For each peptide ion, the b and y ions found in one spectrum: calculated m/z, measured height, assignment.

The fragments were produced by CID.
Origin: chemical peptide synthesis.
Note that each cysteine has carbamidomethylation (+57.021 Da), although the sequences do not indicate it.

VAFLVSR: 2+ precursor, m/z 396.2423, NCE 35
171.113 31 b2
175.119 4 y1
262.151 14 y2
311.190 33 y5++
318.181 23 b3
361.219 35 y3
431.265 19 b4
474.303 25 y4
530.334 8 b5
617.366 2 b6
621.372 100 y5
692.409 6 y6

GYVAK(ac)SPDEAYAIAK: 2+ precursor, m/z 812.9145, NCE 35
320.160 6 b3
331.234 3 y3
391.198 10 b4
402.271 3 y4
495.232 2 b9++
561.303 36 b5
565.334 3 y5
612.283 2 b11++
617.819 4 y11++
636.372 2 y6
648.335 24 b6
653.338 14 y12++
702.872 12 y13++
704.343 1 b13++
739.862 1 b14++
745.388 4 b7
765.414 4 y7
784.404 5 y14++
880.441 4 y8
977.494 54 y9
989.457 2 b9
1060.495 5 b10
1064.526 100 y10
1223.558 3 b11
1234.631 17 y11
1294.595 4 b12
1305.668 9 y12
1407.679 12 b13
1478.716 2 b14

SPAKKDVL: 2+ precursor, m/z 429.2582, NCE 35
132.102 4 y1
185.092 20 b2
231.170 13 y2
237.650 15 y4++
256.129 10 b3
314.177 6 b6++
337.216 35 y6++
346.197 2 y3
363.711 59 b7++
384.224 6 b4
385.742 100 y7++
474.292 14 y4
512.319 5 b5
602.387 30 y5
627.346 18 b6
673.424 40 y6
726.414 16 b7
770.477 2 y7

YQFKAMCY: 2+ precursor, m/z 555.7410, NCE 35
182.081 7 y1
292.129 36 b2
342.112 15 y2
410.180 1 y6++
439.198 7 b3
465.204 40 b7++
473.152 5 y3
474.209 6 y7++
544.189 4 y4
567.293 2 b4
638.330 9 b5
672.284 14 y5
769.370 36 b6
819.353 100 y6
929.401 20 b7
947.411 2 y7

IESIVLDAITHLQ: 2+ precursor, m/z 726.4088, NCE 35
243.134 9 b2
260.160 12 y2
330.166 7 b3
341.698 2 y6++
397.219 38 y3
443.250 8 b4
498.267 44 y4
505.287 2 y9++
542.318 15 b5
561.830 1 y10++
596.832 25 b11++
605.346 4 y11++
611.351 41 y5
653.374 13 b12++
655.403 23 b6
669.867 11 y12++
682.388 32 y6
770.429 13 b7
797.415 83 y7
841.467 14 b8
910.499 100 y8
954.551 16 b9
1009.568 69 y9
1055.598 15 b10
1122.652 7 y10
1192.657 40 b11
1209.684 27 y11
1305.741 59 b12